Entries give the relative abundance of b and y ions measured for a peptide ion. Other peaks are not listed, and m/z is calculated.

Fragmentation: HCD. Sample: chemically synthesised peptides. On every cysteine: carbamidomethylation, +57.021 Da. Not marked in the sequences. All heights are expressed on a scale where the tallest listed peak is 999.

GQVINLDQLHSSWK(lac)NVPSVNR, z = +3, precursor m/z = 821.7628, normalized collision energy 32
186.0873 : 999 <b2>
572.3151 : 587 <y5>
285.1557 : 409 <b3>
175.1190 : 193 <y1>
785.4265 : 186 <y7>
1090.0664 : 161 <y18++>
1033.5243 : 143 <y17++>
1345.6859 : 112 <y11>
286.6612 : 97 <y5++>
741.8760 : 89 <y12++>
1258.6538 : 87 <y10>
671.3835 : 87 <y6>
1139.6006 : 85 <y19++>
475.2623 : 82 <y4>
1482.7448 : 71 <y12>
946.4867 : 64 <b16++>
919.9608 : 60 <y15++>
1171.6218 : 57 <y9>
862.4474 : 52 <y14++>
985.5425 : 51 <y8>
976.5029 : 47 <y16++>
388.2303 : 47 <y3>
398.2398 : 44 <b4>
159.0923 : 42 <imm(W)>
740.3937 : 36 <b7>
981.5364 : 34 <b9>
289.1619 : 34 <y2>
512.2827 : 30 <b5>
1595.8289 : 19 <y13>
336.1954 : 15 <y6++>
1478.7386 : 11 <b13>
1203.6299 : 11 <y20++>
145.0846 : 11 <y2++>
625.3668 : 9 <b6>
1891.9661 : 8 <b16>

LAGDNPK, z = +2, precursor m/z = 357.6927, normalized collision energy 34
147.1128 : 999 <y1>
244.1656 : 292 <y2>
358.2085 : 176 <y3>
242.1499 : 73 <b3>
185.1284 : 48 <b2>

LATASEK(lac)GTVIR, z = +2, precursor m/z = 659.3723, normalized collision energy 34
961.5313 : 999 <y8>
545.3406 : 659 <y5>
745.4567 : 499 <y6>
1032.5684 : 493 <y9>
1133.6161 : 479 <y10>
175.1190 : 403 <y1>
185.1284 : 378 <b2>
874.4993 : 319 <y7>
286.1761 : 207 <b3>
357.2133 : 176 <b4>
1204.6532 : 166 <y11>
288.2030 : 133 <y2>
387.2714 : 85 <y3>
481.2693 : 59 <y8++>
488.3191 : 54 <y4>

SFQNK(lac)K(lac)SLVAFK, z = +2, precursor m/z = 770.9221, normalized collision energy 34
365.2183 : 999 <y3>
664.4028 : 736 <y6>
864.5189 : 682 <y7>
294.1812 : 627 <y2>
1178.6780 : 592 <y9>
147.1128 : 521 <y1>
235.1077 : 439 <b2>
464.2867 : 420 <y4>
1064.6350 : 352 <y8>
677.3253 : 202 <b5>
577.3708 : 184 <y5>
1306.7366 : 137 <y10>
477.2092 : 136 <b4>
363.1663 : 135 <b3>
877.4414 : 43 <b6>
532.8212 : 41 <y8++>
1077.5575 : 26 <b8>
589.8426 : 15 <y9++>
653.8719 : 14 <y10++>

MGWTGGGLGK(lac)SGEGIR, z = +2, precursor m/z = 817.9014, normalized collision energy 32
1159.6066 : 999 <y12>
618.3206 : 933 <y6>
875.4581 : 822 <y8>
1260.6543 : 623 <y13>
175.1190 : 564 <y1>
1102.5851 : 293 <y11>
345.2245 : 293 <y3>
531.2885 : 260 <y5>
988.5422 : 251 <y9>
288.2030 : 247 <y2>
1045.5636 : 244 <y10>
375.1485 : 224 <b3>
438.2327 : 110 <y8++>
630.8307 : 88 <y13++>
551.7962 : 52 <y11++>
760.3447 : 37 <b8>
1503.7550 : 31 <y15>
189.0692 : 29 <b2>
1104.5143 : 14 <b11>
509.2448 : 11 <b10++>
581.2715 : 11 <b12++>

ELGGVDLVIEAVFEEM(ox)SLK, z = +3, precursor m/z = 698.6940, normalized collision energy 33
347.2289 : 999 <y3>
147.1128 : 335 <y1>
243.1339 : 173 <b2>
357.1768 : 158 <b4>
312.1571 : 84 <y5++>
571.2722 : 46 <b6>
752.3495 : 33 <y6>
260.1969 : 28 <y2>
456.2453 : 27 <b5>
300.1554 : 27 <b3>

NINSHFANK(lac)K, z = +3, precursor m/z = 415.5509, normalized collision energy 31
509.2592 : 999 <y8++>
679.3774 : 677 <y5>
532.3090 : 663 <y4>
408.7218 : 626 <y6++>
452.2378 : 423 <y7++>
461.2718 : 384 <y3>
147.1128 : 286 <y1>
347.2289 : 198 <y2>
228.1343 : 191 <b2>
340.1923 : 174 <y5++>
816.4363 : 144 <y6>
565.8013 : 130 <y9++>
903.4683 : 61 <y7>
566.2681 : 51 <b5>
549.7700 : 46 <b9++>
231.1396 : 39 <y3++>
357.1719 : 37 <b6++>
283.6377 : 29 <b5++>
1017.5112 : 13 <y8>
342.1772 : 6 <b3>

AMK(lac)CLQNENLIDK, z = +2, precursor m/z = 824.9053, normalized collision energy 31
403.2010 : 999 <b3>
262.1397 : 809 <y2>
147.1128 : 784 <y1>
845.4363 : 485 <y7>
375.2238 : 399 <y3>
1086.5790 : 396 <y9>
731.3934 : 288 <y6>
602.3508 : 259 <y5>
488.3079 : 222 <y4>
203.0849 : 169 <b2>
973.4949 : 104 <y8>
751.8525 : 72 <b12++>
676.3157 : 49 <b5>
423.2218 : 46 <y7++>
1161.5027 : 42 <b9>
637.7970 : 34 <b10++>
804.3743 : 28 <b6>
459.7122 : 26 <b7++>

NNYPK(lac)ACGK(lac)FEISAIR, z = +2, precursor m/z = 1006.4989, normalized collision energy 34
229.0931 : 999 <b2>
1092.6047 : 578 <y9>
392.1565 : 428 <b3>
835.4672 : 305 <y7>
446.2722 : 288 <y4>
175.1190 : 285 <y1>
559.3562 : 243 <y5>
688.3988 : 183 <y6>
288.2030 : 114 <y2>
1035.5834 : 112 <y8>
359.2401 : 84 <y3>
489.2092 : 70 <b4>
689.3253 : 33 <b5>
760.3624 : 26 <b6>

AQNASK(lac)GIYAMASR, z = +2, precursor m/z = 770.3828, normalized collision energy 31
868.4346 : 999 <y8>
200.1030 : 817 <b2>
698.3290 : 543 <y6>
1155.5826 : 507 <y10>
314.1459 : 467 <b3>
1068.5507 : 369 <y9>
1226.6198 : 351 <y11>
1340.6627 : 320 <y12>
175.1190 : 224 <y1>
535.2657 : 197 <y5>
262.1510 : 188 <y2>
385.1830 : 176 <b4>
464.2286 : 175 <y4>
333.1881 : 111 <y3>
672.3311 : 94 <b6>
811.4131 : 83 <y7>
683.3270 : 47 <b13++>
472.2150 : 34 <b5>
729.3526 : 31 <b7>
613.8135 : 30 <y11++>
365.1799 : 28 <b7++>
639.8110 : 24 <b12++>
604.2924 : 22 <b11++>
578.2950 : 22 <y10++>
1076.5371 : 21 <b10>
842.4366 : 15 <b8>
406.2102 : 12 <y7++>
1207.5776 : 8 <b11>

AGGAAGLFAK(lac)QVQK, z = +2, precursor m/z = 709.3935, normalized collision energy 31
1090.6255 : 999 <y9>
257.1244 : 979 <b4>
773.4516 : 963 <y6>
920.5200 : 955 <y7>
186.0873 : 926 <b3>
147.1128 : 640 <y1>
702.4145 : 631 <y5>
498.2671 : 323 <b7>
328.1616 : 313 <b5>
1033.6040 : 288 <y8>
129.0659 : 281 <b2>
1161.6626 : 266 <y10>
502.2984 : 264 <y4>
385.1830 : 262 <b6>
374.2398 : 207 <y3>
275.1714 : 141 <y2>
716.3726 : 53 <b9>
616.8535 : 31 <y11++>
1232.6997 : 22 <y11>
1271.6743 : 12 <b13>